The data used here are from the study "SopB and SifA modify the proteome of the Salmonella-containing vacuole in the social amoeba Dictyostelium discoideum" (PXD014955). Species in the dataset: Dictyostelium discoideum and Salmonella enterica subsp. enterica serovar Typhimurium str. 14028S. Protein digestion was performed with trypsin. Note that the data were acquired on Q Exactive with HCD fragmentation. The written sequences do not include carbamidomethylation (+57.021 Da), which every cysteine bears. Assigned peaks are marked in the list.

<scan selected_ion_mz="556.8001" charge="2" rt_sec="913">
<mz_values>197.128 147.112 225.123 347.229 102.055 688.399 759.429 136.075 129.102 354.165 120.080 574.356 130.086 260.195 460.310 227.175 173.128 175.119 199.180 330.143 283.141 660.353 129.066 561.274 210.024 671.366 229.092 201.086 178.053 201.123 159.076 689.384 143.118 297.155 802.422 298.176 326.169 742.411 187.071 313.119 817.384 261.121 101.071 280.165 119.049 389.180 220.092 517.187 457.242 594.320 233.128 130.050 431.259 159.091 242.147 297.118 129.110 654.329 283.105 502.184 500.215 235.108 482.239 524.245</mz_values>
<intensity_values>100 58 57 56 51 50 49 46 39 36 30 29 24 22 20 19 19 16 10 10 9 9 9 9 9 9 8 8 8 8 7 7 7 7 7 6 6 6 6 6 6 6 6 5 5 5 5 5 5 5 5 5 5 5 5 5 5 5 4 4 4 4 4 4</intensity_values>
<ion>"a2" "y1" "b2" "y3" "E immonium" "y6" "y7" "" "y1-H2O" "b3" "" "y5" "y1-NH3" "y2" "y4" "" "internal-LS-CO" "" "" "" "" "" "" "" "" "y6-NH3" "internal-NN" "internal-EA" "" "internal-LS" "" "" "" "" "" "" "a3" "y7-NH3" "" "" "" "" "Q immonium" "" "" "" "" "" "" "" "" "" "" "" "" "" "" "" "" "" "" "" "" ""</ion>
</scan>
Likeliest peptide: (-17.03)-QLEANNLSLK (confidence 0.99)
Mods: cyclisation to pyroglutamate on the N-terminus; Monoisotopic mass: 1111.5873 Da; Matched intensity: 65%; Bond coverage: 8 of 9; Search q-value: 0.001; Protein: J domain-containing protein (dnajc13, Q54LZ3); Measured neutral mass: 1111.586 Da; Residues the ladder does not order: Q1-L2